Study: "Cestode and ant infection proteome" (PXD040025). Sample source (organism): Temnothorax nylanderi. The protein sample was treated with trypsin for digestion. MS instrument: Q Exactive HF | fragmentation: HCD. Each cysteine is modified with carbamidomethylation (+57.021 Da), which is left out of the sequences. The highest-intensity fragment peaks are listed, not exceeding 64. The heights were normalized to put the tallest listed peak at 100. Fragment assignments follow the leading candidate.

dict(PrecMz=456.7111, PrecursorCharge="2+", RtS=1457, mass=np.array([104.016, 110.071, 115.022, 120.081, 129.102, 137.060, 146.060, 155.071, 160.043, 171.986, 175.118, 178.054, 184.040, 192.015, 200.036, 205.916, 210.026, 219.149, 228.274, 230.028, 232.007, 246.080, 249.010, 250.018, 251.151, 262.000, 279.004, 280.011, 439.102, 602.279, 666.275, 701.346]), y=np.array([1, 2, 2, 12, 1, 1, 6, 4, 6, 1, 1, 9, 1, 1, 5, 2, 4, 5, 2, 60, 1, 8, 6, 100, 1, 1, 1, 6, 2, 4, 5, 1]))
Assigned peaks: 120.081 -> immonium F | 129.102 -> y1-H2O | 219.149 -> a2 | 602.279 -> y6-CH4SO | 666.275 -> y6 | 701.346 -> y7-CH4SO
Call: FVGEM[Oxidation]ADK
Confidence: 60%
Other possibilities: none found
Neutral mass: 911.408 Da